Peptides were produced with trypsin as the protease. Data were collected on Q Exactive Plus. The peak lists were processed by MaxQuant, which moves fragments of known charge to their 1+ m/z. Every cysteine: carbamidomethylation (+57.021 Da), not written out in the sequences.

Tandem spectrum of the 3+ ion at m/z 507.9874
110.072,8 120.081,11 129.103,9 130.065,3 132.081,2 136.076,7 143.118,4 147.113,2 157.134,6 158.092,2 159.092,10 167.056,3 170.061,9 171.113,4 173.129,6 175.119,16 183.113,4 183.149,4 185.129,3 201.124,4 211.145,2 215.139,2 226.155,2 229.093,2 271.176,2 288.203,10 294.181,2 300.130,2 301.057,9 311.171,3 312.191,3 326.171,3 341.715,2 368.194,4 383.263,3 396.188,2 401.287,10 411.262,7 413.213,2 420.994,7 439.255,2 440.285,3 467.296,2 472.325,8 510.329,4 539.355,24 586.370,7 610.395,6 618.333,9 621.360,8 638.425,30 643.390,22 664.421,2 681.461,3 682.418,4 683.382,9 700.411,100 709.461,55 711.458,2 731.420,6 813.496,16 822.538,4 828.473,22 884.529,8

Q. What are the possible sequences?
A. KPTLVVALGGNALLR
Match probability: 99%

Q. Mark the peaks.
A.
- 175.119: y1+
- 288.203: y2+
- 401.287: y3+
- 472.325: y4+
- 586.370: y5+
- 643.390: y6+
- 700.411: y7+
- 813.496: y8+
- 884.529: y9+
- 226.155: b2+
- 440.285: b4+
- 539.355: b5+
- 638.425: b6+
- 709.461: b7+
- 822.538: b8+
- 158.092: y1-NH3+
- 271.176: y2-NH3+
- 683.382: y7-NH3+
- 681.461: a7+
- 143.118: int(VA-CO)
- 157.134: int(AL-CO)
- 171.113: int(VA)
- 185.129: int(AL)
- 215.139: int(TL)
- 229.093: int(GGN)
- 294.181: int(PTL-H2O)
- 300.130: int(GGNA)
- 312.191: int(PTL)
- 383.263: int(LVVA)
- 411.262: int(PTLV)
- 510.329: int(PTLVV)

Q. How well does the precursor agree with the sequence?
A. We calculate m/z 507.9874, so the error is +0.1 ppm.